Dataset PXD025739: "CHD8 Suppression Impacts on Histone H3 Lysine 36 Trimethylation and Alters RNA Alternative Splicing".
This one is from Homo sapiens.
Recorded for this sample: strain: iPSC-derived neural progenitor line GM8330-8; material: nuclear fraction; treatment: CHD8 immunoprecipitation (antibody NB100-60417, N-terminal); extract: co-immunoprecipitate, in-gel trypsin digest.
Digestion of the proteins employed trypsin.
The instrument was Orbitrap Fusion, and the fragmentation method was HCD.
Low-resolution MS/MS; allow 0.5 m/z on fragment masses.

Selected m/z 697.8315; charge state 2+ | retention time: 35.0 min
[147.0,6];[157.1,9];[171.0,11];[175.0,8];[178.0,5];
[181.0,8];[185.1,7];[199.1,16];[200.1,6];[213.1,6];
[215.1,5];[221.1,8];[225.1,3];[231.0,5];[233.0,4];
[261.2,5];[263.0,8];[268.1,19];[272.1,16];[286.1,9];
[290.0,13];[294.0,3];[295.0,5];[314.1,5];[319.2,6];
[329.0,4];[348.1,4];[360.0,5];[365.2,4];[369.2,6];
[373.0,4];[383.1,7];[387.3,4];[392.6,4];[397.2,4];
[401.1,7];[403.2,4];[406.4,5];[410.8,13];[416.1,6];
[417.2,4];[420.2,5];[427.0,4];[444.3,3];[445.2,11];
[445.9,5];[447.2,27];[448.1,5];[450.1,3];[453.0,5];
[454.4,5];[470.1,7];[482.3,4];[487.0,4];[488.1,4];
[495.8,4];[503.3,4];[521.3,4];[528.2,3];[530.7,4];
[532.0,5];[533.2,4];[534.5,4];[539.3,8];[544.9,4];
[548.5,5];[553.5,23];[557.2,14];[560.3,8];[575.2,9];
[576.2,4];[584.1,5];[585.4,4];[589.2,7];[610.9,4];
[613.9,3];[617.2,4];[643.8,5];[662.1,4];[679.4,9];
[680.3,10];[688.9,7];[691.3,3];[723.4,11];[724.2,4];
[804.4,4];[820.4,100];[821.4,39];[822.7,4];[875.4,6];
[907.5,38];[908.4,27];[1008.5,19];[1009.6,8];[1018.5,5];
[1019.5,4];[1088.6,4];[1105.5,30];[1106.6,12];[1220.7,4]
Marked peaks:
820.4: y7
821.4: y7 13C
907.5: y8
1105.5: y10
447.2: y4
908.4: y8 13C
553.5: y10^2
1008.5: y9
272.1: b3-H2O or y2-NH3
557.2: b6-H2O
290.0: b3
410.8: y7^2
723.4: y6
445.2: y8-H2O^2
157.1: b2-H2O or y1-H2O
575.2: b6
1009.6: y9 13C
175.0: b2 or y1
560.3: y5
470.1: b5-H2O
369.2: b4-H2O
147.0: a2
448.1: y4 13C
724.2: y6 13C
576.2: b6 13C
Best hit: SSDPTSPYISANR
Confidence: firm
Alternative assignments: -
Modified residues: none
Chemical formula: C58H91N17O23
Calculated mass: 1393.6474 Da
Precursor error: +0.8 ppm
Matched intensity: 52%
Cleavages seen: 7 of 12
Protein match: Isoform 6 of Protein phosphatase 1 regulatory subunit 12B (PPP1R12B, O60237-6)
Taxon: Homo sapiens
Stretches of unproven order: S1-D3, S10-R13